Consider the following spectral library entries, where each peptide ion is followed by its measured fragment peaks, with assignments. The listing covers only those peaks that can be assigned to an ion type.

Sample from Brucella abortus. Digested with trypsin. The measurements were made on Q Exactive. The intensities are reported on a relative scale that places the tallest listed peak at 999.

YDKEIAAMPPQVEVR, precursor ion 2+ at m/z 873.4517
(175.120,58) = y(1);
(407.193,56) = b(3);
(518.229,61) = b(4)-H2O;
(536.235,253) = b(4);
(649.318,66) = b(5);
(824.465,999) = y(7);
(922.439,90) = b(8);
(955.507,287) = y(8);
(1026.550,365) = y(9);
(1097.583,544) = y(10);
(1210.662,268) = y(11);
(1339.701,88) = y(12)
Reliability: 0.99

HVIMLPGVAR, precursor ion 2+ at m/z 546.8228
(155.082,19) = internal PG;
(175.120,105) = y(1);
(185.166,55) = internal VI-CO;
(209.140,675) = a(2);
(213.160,17) = internal VI;
(229.130,10) = y(2)-NH3;
(237.136,417) = b(2);
(245.132,18) = internal IM;
(254.151,17) = internal PGV;
(325.188,14) = internal PGVA;
(332.209,144) = b(3)-H2O;
(350.219,83) = b(3);
(481.261,21) = b(4);
(482.274,84) = y(5)-NH3;
(499.300,181) = y(5);
(594.349,31) = b(5);
(612.384,86) = y(6);
(743.425,264) = y(7);
(856.510,999) = y(8);
(955.577,296) = y(9)
Reliability: 0.99